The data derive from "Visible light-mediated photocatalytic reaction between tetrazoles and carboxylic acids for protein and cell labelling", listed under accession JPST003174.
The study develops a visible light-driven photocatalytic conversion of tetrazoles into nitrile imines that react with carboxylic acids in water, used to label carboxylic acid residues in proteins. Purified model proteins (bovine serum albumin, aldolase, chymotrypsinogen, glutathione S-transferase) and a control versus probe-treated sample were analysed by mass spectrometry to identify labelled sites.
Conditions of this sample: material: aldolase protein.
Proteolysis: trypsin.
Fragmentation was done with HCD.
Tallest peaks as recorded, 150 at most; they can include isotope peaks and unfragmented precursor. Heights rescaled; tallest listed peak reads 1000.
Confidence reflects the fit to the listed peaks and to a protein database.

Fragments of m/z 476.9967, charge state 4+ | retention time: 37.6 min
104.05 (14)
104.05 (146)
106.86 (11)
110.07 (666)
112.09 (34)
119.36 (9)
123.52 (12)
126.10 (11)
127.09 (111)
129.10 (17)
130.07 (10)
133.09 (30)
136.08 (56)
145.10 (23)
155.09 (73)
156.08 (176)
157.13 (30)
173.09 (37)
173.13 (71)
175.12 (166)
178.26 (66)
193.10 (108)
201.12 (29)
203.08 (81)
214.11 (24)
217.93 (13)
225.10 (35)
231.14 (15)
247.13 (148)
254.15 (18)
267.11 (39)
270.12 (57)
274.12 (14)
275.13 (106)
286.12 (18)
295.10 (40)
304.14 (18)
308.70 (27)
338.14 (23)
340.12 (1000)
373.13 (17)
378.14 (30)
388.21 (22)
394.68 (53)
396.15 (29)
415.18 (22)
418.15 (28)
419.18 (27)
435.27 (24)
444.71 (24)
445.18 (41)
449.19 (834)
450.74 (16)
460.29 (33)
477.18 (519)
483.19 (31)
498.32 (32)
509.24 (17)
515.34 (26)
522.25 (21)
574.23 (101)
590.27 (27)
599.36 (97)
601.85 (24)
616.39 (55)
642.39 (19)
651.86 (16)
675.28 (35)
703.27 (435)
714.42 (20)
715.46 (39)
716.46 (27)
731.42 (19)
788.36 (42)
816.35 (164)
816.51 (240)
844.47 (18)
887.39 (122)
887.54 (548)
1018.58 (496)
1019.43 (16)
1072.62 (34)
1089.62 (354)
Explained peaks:
175.12	y1
515.34	y4
616.39	y5
308.70	y5(2+)
715.46	y6
816.51	y7
887.54	y8
1018.58	y9
1089.62	y10
601.85	y11(2+)
445.18	b3
574.23	b4
703.27	b5
816.35	b6
887.39	b7
498.32	y4-NH3
599.36	y5-NH3
435.27	y8-H2O(2+)
193.10	a1
675.28	a5
788.36	a6
145.10	int(AT-CO)
173.09	int(AT)
173.13	int(TV-CO)
201.12	int(TV)
203.08	int(AM)
225.10	int(SH)
267.11	int(HE)
274.12	int(AMA)
378.14	int(HEE-H2O)
396.15	int(HEE)
483.19	int(SHEE)
104.05	imm. M
110.07	imm. H
112.09	imm. R-NH3
136.08	imm. Y
716.46	y6+i
Plausible peptides:
#1 (cam)-YSHEEIAMATVTALRR | weak
#2 YSH(cam)EEIAMATVTALRR | very weak
Measured neutral mass: 1903.958 Da